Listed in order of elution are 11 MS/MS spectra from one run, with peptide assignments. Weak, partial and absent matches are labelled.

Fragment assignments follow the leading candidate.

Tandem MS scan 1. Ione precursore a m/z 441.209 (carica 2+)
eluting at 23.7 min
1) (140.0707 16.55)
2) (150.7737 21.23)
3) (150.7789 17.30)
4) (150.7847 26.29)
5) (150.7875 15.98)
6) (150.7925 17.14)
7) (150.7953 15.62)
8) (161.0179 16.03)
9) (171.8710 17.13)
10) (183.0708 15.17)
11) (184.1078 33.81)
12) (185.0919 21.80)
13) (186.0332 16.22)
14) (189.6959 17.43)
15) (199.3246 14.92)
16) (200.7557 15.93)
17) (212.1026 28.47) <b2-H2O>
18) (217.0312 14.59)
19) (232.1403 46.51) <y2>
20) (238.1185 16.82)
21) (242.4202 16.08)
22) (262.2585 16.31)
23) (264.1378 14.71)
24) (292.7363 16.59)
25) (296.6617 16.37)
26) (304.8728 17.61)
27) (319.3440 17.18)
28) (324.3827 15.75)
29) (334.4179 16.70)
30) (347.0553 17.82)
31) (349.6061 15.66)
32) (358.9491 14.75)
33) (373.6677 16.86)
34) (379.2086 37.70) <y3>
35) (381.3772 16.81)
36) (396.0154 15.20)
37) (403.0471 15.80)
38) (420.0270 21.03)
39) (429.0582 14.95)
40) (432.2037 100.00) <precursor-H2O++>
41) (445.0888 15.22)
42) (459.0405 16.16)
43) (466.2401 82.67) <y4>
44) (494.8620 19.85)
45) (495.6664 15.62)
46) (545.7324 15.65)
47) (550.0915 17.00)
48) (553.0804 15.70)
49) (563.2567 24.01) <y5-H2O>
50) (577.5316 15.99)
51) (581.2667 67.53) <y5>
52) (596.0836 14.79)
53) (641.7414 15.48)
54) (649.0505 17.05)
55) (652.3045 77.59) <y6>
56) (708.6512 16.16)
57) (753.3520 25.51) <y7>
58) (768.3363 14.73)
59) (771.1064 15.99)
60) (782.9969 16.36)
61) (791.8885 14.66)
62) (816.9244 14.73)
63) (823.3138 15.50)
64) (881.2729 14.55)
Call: QTADSFGR
Posterior probability: 99%
PTMs: none
Theoretical neutral mass: 880.4039 Da
Protein's organism: Chlamydomonas reinhardtii

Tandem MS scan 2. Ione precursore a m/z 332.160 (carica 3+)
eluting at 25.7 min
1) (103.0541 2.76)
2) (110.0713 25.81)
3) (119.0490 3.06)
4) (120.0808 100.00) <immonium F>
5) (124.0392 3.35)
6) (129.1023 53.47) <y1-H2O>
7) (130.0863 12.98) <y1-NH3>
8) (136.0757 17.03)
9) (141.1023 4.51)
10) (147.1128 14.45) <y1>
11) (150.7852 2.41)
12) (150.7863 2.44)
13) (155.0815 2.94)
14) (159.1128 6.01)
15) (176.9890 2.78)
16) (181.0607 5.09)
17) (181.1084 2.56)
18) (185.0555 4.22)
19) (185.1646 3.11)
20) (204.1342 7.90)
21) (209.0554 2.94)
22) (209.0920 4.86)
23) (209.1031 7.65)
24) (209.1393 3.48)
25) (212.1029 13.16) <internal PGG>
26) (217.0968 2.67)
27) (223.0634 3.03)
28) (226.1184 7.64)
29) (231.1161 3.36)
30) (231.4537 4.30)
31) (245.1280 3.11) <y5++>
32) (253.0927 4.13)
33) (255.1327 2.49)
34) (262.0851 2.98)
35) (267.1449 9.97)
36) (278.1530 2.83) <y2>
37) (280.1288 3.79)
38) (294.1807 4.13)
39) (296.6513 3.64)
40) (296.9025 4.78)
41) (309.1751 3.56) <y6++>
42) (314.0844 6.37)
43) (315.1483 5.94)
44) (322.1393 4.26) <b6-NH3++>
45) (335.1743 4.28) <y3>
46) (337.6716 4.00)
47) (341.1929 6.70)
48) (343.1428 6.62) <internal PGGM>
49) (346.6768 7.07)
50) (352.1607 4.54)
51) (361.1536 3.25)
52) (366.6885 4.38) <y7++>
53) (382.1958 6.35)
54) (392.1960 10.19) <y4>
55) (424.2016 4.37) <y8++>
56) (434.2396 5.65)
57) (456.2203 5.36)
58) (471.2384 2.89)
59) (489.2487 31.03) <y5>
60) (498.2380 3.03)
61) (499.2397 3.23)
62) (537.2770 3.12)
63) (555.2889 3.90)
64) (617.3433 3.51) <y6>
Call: FDDKPGGMK
Posterior probability: 99%
PTMs: none
Theoretical neutral mass: 993.4590 Da
Protein's organism: Chlamydomonas reinhardtii

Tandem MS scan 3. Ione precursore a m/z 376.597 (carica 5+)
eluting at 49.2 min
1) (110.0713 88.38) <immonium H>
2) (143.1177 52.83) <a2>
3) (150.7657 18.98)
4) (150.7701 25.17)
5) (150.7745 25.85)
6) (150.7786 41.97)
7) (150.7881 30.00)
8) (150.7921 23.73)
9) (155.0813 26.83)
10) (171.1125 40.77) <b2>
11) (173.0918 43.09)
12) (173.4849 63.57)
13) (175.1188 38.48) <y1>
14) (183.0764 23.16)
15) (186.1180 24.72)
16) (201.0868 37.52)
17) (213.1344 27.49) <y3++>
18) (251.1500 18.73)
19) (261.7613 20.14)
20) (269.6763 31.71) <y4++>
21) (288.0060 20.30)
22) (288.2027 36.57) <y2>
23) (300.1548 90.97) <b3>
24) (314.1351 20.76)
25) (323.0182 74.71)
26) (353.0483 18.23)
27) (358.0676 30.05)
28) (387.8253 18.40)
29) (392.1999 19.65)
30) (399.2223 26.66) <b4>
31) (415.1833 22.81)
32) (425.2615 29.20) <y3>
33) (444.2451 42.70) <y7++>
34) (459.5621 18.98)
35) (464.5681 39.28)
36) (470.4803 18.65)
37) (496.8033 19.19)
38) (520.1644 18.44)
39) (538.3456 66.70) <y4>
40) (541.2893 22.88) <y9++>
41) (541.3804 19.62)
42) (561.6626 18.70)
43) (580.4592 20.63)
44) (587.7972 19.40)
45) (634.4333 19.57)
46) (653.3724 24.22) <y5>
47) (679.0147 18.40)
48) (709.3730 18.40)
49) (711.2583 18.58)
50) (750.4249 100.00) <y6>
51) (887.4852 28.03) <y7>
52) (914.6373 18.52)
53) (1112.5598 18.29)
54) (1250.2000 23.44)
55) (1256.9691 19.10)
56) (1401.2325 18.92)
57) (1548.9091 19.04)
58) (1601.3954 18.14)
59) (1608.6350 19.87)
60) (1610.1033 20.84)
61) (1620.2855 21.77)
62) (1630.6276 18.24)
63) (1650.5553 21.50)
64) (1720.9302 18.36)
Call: VAEVAEAQGHHPDLHLR
Posterior probability: 99%
PTMs: none
Theoretical neutral mass: 1877.9496 Da
Protein's organism: Chlamydomonas reinhardtii

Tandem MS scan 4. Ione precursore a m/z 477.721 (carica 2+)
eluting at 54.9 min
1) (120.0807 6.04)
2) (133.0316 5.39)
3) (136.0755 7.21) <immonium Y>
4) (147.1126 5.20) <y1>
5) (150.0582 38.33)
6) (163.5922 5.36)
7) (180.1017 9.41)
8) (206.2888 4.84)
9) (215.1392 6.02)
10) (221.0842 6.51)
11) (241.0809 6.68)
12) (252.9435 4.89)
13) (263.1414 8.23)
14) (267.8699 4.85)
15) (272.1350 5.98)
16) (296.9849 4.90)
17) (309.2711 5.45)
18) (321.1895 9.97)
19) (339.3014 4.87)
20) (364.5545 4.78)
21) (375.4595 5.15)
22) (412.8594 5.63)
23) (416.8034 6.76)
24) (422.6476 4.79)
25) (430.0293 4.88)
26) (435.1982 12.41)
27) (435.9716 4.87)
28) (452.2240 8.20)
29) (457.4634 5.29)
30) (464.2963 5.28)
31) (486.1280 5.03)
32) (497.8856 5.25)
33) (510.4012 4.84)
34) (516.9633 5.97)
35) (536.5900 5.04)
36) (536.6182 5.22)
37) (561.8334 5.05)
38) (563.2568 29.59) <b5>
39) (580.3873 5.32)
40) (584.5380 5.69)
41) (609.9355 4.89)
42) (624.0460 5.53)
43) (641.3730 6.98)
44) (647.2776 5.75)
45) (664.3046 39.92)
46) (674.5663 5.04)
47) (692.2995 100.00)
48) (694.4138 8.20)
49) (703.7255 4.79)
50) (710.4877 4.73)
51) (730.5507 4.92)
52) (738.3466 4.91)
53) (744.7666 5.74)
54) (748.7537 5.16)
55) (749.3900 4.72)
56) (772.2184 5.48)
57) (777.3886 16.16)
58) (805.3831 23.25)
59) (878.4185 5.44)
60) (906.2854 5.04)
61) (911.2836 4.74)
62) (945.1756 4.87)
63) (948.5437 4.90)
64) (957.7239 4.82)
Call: AYVDNMNK
Posterior probability: 80%

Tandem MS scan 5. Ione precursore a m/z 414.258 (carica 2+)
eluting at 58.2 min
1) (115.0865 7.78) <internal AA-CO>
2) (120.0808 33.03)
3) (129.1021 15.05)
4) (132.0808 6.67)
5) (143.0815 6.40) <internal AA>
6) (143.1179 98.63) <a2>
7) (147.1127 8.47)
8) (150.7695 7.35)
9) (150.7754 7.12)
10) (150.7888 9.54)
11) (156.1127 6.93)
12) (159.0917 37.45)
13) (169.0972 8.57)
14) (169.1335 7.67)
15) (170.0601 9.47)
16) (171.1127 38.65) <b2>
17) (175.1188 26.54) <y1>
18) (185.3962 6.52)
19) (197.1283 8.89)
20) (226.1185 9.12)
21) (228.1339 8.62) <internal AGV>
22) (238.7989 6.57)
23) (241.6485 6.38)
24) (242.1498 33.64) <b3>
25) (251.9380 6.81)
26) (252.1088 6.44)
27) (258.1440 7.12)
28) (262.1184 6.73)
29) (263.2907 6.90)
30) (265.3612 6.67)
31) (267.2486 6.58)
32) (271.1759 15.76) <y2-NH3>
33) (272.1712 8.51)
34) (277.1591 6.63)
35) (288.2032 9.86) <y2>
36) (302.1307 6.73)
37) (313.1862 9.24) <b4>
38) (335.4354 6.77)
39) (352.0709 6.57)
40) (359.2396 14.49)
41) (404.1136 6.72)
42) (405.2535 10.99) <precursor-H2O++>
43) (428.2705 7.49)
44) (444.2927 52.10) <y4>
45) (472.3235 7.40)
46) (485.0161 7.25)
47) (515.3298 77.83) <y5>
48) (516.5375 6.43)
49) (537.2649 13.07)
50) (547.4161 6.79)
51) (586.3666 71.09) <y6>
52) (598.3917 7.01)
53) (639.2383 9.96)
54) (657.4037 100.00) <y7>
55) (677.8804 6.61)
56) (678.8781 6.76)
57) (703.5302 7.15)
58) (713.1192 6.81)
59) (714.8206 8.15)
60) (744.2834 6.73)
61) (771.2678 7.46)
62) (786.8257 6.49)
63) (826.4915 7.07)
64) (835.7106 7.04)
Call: GLAAAGVLR
Posterior probability: 99%
PTMs: none
Theoretical neutral mass: 826.5025 Da
Protein's organism: Chlamydomonas reinhardtii

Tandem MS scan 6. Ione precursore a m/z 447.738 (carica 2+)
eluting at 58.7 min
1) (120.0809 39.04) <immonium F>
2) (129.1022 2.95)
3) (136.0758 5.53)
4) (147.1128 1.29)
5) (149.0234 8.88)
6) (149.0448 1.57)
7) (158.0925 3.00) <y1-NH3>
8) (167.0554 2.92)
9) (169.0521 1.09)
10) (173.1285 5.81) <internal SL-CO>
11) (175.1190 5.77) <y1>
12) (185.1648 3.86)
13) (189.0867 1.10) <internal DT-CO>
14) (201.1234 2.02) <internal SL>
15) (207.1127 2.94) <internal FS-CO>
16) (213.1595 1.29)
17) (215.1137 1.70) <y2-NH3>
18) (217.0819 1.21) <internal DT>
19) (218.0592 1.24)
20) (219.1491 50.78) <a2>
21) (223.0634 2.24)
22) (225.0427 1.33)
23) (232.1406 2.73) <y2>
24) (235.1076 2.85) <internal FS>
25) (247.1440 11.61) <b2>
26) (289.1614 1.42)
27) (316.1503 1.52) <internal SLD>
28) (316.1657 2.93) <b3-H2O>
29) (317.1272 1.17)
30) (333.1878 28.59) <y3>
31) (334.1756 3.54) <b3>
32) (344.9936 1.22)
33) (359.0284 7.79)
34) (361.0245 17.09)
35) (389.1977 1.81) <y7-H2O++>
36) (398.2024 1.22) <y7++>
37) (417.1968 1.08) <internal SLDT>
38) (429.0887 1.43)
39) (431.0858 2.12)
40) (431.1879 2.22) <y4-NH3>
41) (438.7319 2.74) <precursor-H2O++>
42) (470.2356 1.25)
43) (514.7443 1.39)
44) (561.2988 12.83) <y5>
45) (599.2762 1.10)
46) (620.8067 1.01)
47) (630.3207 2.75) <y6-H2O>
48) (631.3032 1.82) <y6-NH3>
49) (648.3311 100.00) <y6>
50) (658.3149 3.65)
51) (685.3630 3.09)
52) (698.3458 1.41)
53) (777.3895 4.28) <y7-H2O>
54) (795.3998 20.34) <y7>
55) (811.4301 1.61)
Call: VFSLDTGR
Posterior probability: 99%
PTMs: none
Theoretical neutral mass: 893.4607 Da

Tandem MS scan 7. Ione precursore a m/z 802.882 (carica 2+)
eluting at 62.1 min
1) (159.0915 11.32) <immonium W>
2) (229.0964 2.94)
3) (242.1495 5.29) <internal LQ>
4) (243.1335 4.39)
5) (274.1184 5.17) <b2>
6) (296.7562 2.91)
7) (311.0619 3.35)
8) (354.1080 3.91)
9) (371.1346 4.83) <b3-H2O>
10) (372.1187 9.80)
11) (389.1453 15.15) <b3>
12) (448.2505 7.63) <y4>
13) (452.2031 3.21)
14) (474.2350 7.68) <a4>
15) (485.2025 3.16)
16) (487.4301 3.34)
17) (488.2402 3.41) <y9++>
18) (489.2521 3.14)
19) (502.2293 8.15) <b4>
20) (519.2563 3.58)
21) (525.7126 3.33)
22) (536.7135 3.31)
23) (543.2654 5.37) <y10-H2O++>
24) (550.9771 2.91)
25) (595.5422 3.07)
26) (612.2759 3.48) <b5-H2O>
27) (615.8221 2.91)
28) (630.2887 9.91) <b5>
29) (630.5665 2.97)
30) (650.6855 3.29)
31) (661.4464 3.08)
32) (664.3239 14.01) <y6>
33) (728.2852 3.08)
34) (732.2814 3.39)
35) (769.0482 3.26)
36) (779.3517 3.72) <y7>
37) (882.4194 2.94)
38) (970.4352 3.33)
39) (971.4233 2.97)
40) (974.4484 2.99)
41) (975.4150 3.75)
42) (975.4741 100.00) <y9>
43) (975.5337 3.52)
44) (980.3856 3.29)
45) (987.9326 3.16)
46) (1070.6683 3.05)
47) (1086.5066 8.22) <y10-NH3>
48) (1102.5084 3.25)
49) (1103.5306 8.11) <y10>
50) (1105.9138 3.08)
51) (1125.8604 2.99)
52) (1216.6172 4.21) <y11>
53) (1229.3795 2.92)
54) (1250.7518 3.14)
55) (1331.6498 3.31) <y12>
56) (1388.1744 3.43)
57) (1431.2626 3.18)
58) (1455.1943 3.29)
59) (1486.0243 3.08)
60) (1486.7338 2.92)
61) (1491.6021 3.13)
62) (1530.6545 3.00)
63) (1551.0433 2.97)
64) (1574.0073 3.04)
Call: WSDLQPVDSETATR
Posterior probability: 99%
PTMs: none
Theoretical neutral mass: 1603.7478 Da
Protein's organism: Chlamydomonas reinhardtii

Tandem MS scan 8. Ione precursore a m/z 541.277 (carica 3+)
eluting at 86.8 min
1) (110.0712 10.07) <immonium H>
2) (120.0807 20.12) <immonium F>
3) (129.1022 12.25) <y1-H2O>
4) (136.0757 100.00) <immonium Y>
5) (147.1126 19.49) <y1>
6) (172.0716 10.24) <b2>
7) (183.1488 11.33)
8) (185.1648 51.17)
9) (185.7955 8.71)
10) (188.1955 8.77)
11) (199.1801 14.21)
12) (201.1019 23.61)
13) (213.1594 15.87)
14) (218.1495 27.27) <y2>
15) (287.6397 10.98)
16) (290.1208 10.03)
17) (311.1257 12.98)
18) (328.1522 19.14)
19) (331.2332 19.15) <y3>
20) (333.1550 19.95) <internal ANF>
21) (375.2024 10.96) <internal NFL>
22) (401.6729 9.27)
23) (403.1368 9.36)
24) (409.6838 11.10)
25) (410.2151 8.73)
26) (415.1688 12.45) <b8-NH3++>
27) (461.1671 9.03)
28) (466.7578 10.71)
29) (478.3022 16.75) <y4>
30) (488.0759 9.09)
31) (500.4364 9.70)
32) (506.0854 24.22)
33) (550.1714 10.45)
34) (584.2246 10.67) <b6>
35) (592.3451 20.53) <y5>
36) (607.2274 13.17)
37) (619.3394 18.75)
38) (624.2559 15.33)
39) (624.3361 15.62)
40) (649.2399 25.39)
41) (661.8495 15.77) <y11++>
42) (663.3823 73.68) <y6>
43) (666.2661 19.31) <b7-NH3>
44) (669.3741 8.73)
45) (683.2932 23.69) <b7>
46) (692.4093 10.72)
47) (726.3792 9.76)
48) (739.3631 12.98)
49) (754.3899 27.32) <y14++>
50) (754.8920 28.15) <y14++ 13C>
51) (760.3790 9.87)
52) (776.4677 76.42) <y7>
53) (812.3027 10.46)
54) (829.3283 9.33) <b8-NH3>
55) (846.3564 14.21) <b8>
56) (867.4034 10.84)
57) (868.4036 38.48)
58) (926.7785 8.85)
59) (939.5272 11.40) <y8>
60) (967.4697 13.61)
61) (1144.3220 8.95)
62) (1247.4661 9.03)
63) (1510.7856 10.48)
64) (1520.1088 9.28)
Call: NGGAHM[Oxidation]VYLANFLAK
Posterior probability: 99%
PTMs: oxidation on M6
Theoretical neutral mass: 1620.8082 Da
Protein's organism: Chlamydomonas reinhardtii

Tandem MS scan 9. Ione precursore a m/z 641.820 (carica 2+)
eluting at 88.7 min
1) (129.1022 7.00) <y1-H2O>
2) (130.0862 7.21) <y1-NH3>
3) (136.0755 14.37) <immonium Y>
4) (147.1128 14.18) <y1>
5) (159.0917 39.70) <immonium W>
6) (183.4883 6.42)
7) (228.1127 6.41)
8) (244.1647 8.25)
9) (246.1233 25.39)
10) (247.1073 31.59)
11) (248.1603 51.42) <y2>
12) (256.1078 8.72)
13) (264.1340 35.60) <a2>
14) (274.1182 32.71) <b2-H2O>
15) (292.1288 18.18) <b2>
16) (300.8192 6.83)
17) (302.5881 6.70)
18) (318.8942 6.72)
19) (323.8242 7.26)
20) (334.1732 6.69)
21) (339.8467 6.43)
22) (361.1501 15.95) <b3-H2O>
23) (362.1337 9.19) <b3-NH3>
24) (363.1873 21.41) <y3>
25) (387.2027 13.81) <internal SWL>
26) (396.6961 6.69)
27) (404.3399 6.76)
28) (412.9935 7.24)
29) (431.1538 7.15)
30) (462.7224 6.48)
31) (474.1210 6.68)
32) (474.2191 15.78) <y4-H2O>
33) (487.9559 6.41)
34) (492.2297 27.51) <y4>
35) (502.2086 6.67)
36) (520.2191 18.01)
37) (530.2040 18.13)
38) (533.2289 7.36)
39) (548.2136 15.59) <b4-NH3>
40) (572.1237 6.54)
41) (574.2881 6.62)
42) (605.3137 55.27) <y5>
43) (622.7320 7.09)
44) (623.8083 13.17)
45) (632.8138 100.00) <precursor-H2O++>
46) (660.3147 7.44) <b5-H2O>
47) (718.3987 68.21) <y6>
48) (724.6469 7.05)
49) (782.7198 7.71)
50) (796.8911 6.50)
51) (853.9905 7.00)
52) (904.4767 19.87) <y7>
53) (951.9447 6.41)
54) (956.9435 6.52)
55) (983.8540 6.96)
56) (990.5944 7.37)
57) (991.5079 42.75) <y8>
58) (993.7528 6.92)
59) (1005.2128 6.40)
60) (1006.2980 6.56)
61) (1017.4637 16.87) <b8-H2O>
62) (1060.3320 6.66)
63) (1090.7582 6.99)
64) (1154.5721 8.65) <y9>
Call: QYSWLLEDTK
Posterior probability: 99%
PTMs: none
Theoretical neutral mass: 1281.6241 Da
Protein's organism: Chlamydomonas reinhardtii

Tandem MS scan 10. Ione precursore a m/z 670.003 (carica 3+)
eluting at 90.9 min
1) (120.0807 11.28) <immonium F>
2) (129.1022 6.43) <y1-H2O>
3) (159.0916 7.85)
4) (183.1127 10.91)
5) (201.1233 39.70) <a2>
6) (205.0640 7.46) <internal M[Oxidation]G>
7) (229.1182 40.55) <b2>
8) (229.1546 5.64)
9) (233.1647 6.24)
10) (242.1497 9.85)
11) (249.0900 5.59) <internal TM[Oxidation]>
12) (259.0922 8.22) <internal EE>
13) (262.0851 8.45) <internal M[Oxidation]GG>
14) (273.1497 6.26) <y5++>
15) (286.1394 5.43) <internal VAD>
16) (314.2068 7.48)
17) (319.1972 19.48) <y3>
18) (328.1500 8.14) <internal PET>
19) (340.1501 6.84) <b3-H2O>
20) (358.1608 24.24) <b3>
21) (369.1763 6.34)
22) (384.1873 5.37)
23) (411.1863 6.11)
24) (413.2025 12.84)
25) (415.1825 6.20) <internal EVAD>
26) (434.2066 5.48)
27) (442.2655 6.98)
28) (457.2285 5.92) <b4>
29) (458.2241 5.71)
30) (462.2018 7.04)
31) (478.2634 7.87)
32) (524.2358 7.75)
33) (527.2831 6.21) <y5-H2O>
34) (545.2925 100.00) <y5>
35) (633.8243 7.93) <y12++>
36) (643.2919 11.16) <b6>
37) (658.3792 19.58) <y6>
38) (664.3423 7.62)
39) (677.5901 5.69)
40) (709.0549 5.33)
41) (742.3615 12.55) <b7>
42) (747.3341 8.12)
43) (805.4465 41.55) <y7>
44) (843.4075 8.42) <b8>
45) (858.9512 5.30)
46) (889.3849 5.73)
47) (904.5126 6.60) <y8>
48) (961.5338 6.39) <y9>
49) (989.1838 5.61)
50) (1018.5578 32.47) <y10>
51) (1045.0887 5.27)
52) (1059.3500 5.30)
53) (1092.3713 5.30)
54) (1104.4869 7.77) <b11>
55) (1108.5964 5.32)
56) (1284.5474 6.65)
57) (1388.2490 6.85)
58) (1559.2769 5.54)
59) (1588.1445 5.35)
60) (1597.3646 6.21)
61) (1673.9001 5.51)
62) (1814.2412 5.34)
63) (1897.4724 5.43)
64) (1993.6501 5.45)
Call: VEEVADVTM[Oxidation]GGVFLPETAK
Posterior probability: 99%
PTMs: oxidation on M9
Theoretical neutral mass: 2006.9871 Da
Protein's organism: Chlamydomonas reinhardtii

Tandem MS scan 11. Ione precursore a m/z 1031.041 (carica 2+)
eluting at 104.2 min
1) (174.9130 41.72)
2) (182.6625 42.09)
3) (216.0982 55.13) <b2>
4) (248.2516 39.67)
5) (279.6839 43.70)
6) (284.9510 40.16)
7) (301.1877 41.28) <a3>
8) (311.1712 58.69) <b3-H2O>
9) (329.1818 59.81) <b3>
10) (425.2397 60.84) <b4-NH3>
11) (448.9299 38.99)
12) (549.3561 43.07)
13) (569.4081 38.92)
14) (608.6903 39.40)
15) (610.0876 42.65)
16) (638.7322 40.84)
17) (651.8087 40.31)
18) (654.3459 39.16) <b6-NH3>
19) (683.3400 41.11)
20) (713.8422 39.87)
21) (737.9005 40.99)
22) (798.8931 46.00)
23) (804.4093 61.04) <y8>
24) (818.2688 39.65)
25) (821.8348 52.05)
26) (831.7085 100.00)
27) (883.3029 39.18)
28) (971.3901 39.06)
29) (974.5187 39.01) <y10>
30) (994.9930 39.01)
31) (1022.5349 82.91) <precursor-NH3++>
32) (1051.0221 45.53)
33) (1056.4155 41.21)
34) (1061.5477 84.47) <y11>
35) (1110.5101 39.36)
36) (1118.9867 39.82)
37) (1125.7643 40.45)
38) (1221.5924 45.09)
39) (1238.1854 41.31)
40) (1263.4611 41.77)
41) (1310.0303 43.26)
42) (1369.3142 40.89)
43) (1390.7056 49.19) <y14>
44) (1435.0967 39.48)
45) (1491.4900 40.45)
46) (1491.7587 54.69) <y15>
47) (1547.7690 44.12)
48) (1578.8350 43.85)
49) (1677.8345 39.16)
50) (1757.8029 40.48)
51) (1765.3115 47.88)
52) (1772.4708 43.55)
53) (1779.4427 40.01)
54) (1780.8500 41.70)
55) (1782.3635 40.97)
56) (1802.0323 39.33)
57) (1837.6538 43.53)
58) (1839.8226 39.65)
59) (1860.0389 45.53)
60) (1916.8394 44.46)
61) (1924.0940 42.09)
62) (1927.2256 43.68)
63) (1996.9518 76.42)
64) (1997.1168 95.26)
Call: QSILQTTDISGLGSLEEAAK
Posterior probability: 90%
PTMs: none
Theoretical neutral mass: 2060.0637 Da
Protein's organism: Chlamydomonas reinhardtii

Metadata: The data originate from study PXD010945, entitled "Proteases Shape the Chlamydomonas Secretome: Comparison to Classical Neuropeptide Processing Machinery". Source species: Chlamydomonas reinhardtii. Experimental condition: material: soluble secretome of mating gametes; extract: SDS-PAGE gel slice, tryptic digest. enzyme=trypsin. The measurements were made on Orbitrap Fusion.